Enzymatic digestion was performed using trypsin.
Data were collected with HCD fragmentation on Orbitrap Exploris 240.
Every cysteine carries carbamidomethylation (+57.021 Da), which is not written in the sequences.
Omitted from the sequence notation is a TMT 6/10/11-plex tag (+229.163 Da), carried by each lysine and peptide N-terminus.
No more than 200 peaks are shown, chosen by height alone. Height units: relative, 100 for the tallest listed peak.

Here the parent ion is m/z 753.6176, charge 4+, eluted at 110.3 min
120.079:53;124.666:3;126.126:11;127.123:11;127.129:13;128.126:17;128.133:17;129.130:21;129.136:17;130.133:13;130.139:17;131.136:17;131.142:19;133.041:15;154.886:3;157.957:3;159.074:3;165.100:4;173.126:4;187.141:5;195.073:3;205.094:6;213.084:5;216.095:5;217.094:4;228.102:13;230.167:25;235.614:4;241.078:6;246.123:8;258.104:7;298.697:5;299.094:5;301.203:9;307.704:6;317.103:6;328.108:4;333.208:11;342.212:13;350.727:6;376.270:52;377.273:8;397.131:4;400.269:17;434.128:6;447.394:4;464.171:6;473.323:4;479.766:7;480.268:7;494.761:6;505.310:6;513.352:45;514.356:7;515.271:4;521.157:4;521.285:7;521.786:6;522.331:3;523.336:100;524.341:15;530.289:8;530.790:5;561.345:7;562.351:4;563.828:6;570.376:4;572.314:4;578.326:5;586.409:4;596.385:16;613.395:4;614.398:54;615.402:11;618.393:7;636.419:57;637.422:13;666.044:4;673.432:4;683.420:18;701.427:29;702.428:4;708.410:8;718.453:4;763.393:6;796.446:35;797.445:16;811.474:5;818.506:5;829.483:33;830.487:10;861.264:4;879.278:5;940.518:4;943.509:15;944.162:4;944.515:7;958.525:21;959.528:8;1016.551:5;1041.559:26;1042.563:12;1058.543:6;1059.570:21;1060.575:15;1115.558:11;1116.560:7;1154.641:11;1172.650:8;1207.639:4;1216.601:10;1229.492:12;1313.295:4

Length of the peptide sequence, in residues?
It has 23 residues.

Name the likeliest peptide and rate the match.
AVLTSQETLFGGSDCTGN[Deamidated]FCLFK - 99%

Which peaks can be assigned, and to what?
immonium F: 120.079
reporter: 126.126
reporter: 127.123
reporter: 127.129
reporter: 128.126
reporter: 128.133
reporter: 129.130
reporter: 129.136
reporter: 130.133
reporter: 130.139
reporter: 131.136
reporter: 131.142
immonium C(cam): 133.041
int. TG: 159.074
int. FG: 205.094
int. SQ: 216.095
tag ion: 230.167
int. QE: 258.104
b1: 301.203
int. GGSD: 317.103
y1: 376.270
y1 M+1: 377.273
b2: 400.269
int. DCTG: 434.128
b3: 513.352
b3 M+1: 514.356
y2: 523.336
y2 M+1: 524.341
b4-H2O: 596.385
b4: 614.398
b4 M+1: 615.402
y3: 636.419
y3 M+1: 637.422
a5: 673.432
b5-H2O: 683.420
b5: 701.427
b5 M+1: 702.428
y4: 796.446
y4 M+1: 797.445
b6-H2O: 811.474
b6: 829.483
b6 M+1: 830.487
b7-H2O: 940.518
y5: 943.509
y5 M+1: 944.515
b7: 958.525
b7 M+1: 959.528
b8-H2O: 1041.559
b8-H2O M+1: 1042.563
y6: 1058.543
b8: 1059.570
b8 M+1: 1060.575
y7: 1115.558
y7 M+1: 1116.560
b9-H2O: 1154.641
b9: 1172.650
y8: 1216.601

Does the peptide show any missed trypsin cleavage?
Count: 0.

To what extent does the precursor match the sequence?
m/z calculated: 753.6278. Resulting error: -13.6 ppm.